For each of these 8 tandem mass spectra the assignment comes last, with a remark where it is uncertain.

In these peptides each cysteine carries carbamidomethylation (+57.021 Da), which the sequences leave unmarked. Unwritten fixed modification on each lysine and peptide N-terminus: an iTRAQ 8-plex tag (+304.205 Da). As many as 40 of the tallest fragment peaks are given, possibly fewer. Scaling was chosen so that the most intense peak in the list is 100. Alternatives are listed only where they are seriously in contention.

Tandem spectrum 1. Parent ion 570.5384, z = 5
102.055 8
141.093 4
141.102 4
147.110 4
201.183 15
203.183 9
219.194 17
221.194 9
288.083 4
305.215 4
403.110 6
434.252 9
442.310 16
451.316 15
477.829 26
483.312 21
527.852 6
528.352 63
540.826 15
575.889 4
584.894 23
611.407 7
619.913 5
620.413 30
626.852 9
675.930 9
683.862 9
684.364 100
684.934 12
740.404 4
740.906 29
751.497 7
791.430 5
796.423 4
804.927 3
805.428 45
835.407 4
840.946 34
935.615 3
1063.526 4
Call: EVKDGDDLEALTAKK (prob. 0.99)
Theoretical neutral mass: 2847.6628 Da
Measured neutral mass: 2847.656 Da
Marked peaks: 684.36 (b7^2), 528.35 (y4^2), 805.43 (b9^2), 840.95 (b10^2), 620.41 (y6^2), 740.91 (b8^2), 477.83 (y3^2), 584.89 (y5^2), 483.31 (b3^2), 442.31 (y2^2), 451.32 (y1), 540.83 (b4^2), 684.93 (y7^2), 434.25 (b1), 626.85 (b6^2), 675.93 (y7-H2O^2), 102.06 (imm E), 611.41 (y6-H2O^2), 403.11 (int. DGDD), 288.08 (int. DGD), 575.89 (y5-H2O^2), 796.42 (b9-H2O^2), 305.22 (tag ion)

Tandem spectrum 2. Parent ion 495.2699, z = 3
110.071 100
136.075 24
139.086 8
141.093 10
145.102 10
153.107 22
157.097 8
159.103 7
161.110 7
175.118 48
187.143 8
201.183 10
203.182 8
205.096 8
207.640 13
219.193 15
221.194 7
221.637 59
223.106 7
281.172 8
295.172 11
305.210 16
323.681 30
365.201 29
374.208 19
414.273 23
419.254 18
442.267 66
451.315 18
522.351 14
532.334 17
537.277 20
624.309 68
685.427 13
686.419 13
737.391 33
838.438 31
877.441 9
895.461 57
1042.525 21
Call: HFGTLSYQAR (prob. 0.99)
Theoretical neutral mass: 1482.7886 Da
Measured neutral mass: 1482.788 Da
Marked peaks: 110.07 (imm H), 624.31 (y5), 442.27 (b1), 221.64 (b1^2), 895.46 (y8), 175.12 (y1), 737.39 (y6), 838.44 (y7), 323.68 (b3^2), 365.20 (b4-H2O^2), 136.08 (imm Y), 414.27 (a1), 1042.53 (y9), 537.28 (y4), 374.21 (y3), 305.21 (tag ion), 295.17 (b2^2), 877.44 (y8-H2O), 205.10 (int. FG)

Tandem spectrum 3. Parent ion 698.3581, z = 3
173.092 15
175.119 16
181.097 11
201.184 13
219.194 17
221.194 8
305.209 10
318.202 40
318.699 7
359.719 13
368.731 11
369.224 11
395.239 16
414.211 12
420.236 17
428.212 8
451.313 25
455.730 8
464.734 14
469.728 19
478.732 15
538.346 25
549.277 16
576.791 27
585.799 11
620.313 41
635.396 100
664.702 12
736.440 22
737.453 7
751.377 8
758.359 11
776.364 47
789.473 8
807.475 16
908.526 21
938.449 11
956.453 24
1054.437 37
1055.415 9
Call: DEASS(+79.97)PTLTATPSK (prob. 0.80); else DEAS(+79.97)SPTLTATPSK (prob. 0.15)
These differ only in where the modification sits.
Measured neutral mass: 2092.052 Da
Marked peaks for the first candidate: 635.40 (y3), 776.36 (b5-H3PO4), 620.31 (b3), 318.20 (y3^2), 1054.44 (b7-H2O), 538.35 (y2), 451.31 (y1), 736.44 (y4), 908.53 (y6), 420.24 (b1), 807.48 (y5), 395.24 (y5-H2O^2), 549.28 (b2), 173.09 (int. TA), 359.72 (y4-H2O^2), 305.21 (tag ion), 789.47 (y5-H2O), 737.45 (y4 M+1), 318.70 (y3^2 M+1)

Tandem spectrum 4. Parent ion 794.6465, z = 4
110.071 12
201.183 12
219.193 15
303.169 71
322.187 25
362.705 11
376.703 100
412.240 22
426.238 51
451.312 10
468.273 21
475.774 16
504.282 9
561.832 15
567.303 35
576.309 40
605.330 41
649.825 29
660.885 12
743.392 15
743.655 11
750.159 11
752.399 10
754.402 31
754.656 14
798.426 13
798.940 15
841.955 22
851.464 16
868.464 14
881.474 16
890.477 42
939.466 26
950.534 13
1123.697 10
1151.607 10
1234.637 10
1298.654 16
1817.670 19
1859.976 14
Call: YHFVVGSGM(+15.99)PSSTSPTPTKTS(+79.97)FR (prob. 0.65); else YHFVVGSGM(+15.99)PSSTSPTPT(+79.97)KTSFR (prob. 0.15); else YHFVVGSGM(+15.99)PSSTSPTPTKT(+79.97)SFR (prob. 0.15)
These differ only in where the modification sits.
Measured neutral mass: 3174.557 Da
Marked peaks for the first candidate: 376.70 (b3^2), 303.17 (b2^2), 426.24 (b4^2), 890.48 (y14-H3PO4^2), 605.33 (b2), 576.31 (b8^2), 567.30 (b8-H2O^2), 649.83 (b9^2), 939.47 (y14^2), 322.19 (y2), 841.96 (y13-H3PO4^2), 468.27 (b1), 475.77 (b5^2), 1298.65 (b9), 851.46 (b4), 561.83 (y7-H3PO4^2), 798.94 (y12-H3PO4^2 M+1), 798.43 (y12-H3PO4^2), 950.53 (b5), 660.89 (y9-H3PO4^2), 110.07 (imm H), 1234.64 (b9-CH4SO), 752.40 (b3), 1151.61 (b8), 504.28 (b6^2)

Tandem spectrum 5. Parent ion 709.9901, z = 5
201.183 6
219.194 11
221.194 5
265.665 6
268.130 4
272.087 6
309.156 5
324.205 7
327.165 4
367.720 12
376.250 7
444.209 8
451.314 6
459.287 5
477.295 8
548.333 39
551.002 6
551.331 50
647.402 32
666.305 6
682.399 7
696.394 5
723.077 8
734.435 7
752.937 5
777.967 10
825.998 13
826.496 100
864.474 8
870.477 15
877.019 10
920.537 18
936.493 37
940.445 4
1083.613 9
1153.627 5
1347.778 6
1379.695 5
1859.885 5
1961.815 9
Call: ATAVSSDPSTGTPTQSTPPIKETGSSK with an M+1 precursor (prob. 0.98)
Theoretical neutral mass: 3543.9036 Da
Measured neutral mass: 3544.914 Da (M+1 peak)
Marked peaks: 826.50 (y10^2), 551.33 (y10^3), 548.33 (b3), 936.49 (b7), 647.40 (b4), 920.54 (y12^2), 870.48 (y20^3), 877.02 (y11^2), 777.97 (y9^2), 1083.61 (y15^2), 477.30 (b2), 444.21 (int. PSTGT), 734.44 (b5), 682.40 (y4), 376.25 (b1), 451.31 (y1), 1153.63 (y17-H2O^2), 309.16 (int. PTQ-H2O), 1379.70 (b12), 459.29 (b2-H2O), 327.17 (int. PTQ)

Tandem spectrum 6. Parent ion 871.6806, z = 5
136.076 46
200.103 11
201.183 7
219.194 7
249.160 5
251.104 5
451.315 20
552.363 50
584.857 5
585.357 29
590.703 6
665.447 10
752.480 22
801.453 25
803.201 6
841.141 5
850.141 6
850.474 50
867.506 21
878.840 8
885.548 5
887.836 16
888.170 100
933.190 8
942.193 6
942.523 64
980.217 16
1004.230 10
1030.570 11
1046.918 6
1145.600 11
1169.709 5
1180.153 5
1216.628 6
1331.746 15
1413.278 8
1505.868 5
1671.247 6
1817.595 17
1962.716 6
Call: VAFKDPAKPESGFDFLYLAQADYDSLTK with an M+1 precursor (prob. 0.95)
Theoretical neutral mass: 4352.3655 Da
Measured neutral mass: 4353.367 Da (M+1 peak)
Marked peaks: 888.17 (b16^3), 942.52 (b17^3), 850.47 (b15^3), 552.36 (y2), 136.08 (imm Y), 585.36 (b5^2), 801.45 (b14^3), 752.48 (y4), 867.51 (y5), 451.32 (y1), 980.22 (b18^3), 1331.75 (b16^2), 1145.60 (y7), 1030.57 (y6), 200.10 (int. AQ), 665.45 (y3), 1413.28 (b17^2), 1216.63 (y8), 590.70 (b8^3), 885.55 (b8^2), 1169.71 (b5)

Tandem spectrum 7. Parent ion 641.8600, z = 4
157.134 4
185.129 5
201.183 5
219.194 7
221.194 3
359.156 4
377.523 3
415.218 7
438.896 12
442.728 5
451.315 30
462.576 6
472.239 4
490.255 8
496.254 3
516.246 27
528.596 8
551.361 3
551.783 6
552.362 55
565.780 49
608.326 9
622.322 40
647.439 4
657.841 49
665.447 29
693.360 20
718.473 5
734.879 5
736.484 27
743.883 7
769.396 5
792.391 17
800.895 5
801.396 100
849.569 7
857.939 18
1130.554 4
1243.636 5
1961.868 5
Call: AHEGNAM(+15.99)VIAATDLLALTK with an M+1 precursor (prob. 0.99)
Theoretical neutral mass: 2562.4301 Da
Measured neutral mass: 2563.411 Da (M+1 peak)
Marked peaks: 801.40 (b13^2), 552.36 (y2), 565.78 (b8^2), 657.84 (b10^2), 622.32 (b9^2), 451.32 (y1), 665.45 (y3), 736.48 (y4), 516.25 (b7^2), 693.36 (b11^2), 857.94 (b14^2), 792.39 (b13-H2O^2), 743.88 (b12^2), 849.57 (y5), 185.13 (int. IA), 442.73 (b6^2), 718.47 (y4-H2O), 1243.64 (b9), 734.88 (b12-H2O^2), 157.13 (int. IA-CO), 1130.55 (b8), 359.16 (int. AATD), 647.44 (y3-H2O)

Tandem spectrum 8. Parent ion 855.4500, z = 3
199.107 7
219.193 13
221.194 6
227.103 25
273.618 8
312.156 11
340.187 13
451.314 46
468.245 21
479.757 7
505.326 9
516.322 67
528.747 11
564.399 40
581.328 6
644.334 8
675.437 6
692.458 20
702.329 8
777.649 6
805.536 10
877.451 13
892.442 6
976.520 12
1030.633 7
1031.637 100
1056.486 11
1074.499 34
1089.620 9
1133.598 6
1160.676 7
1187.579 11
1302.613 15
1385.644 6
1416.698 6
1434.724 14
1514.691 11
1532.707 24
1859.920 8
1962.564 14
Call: unassigned
Measured neutral mass: 2563.328 Da

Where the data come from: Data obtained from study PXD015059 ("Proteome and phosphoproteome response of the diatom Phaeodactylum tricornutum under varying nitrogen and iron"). Source species: Phaeodactylum tricornutum. The spectra were recorded on LTQ Orbitrap Velos.